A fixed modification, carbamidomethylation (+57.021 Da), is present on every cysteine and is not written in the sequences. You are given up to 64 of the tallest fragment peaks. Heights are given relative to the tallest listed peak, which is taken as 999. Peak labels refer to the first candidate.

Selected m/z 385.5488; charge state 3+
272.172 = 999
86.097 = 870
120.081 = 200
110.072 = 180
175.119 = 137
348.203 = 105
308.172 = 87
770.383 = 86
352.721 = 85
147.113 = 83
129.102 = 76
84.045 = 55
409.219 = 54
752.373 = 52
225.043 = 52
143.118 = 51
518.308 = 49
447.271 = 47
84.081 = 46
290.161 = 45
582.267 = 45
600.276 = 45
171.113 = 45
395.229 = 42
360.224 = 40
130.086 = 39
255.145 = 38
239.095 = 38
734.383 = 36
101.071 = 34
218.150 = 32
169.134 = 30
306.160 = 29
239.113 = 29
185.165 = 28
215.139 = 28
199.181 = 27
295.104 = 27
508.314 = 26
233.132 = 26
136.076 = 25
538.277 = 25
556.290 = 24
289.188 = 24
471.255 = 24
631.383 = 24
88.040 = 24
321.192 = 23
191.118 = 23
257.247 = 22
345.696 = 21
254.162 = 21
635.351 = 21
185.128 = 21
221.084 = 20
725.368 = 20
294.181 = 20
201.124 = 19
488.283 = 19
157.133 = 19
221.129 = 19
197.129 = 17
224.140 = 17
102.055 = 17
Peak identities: y2 272.172, imm(L/I) 86.097, imm(F) 120.081, imm(H) 110.072, y1 175.119, y5-H2O 2+ 308.172, int. GLHT 409.219, a2 143.118, b2 171.113, y2-NH3 255.145, y6 734.383, int. HT 239.113, imm(D) 88.040, y2-H2O 254.162
Putative IDs:
1) IGLHTFVDPR, fairly confident, 90%
Mods: none; Precursor error: +0.2 ppm; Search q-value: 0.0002; From protein: Acetate CoA-transferase YdiF (pct, Q0K874); Residues: 126-135; Protein's organism: Cupriavidus necator; Precursor neutral mass: 1153.625 Da; Residues the ladder does not order: I1-G2, L3-H4, T5-D8

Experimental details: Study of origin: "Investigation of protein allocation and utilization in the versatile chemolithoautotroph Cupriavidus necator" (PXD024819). Sample origin: Cupriavidus necator H16. Sample details: strain: H16 (DSM 428); genome: GCA_000009285.2; material: whole cells; setting: chemostat steady state; medium: minimal medium, ammonium limitation (fructose carbon source); dilution rate: 0.25 per hour. Cleaved with trypsin. Measured on Q Exactive HF (HCD).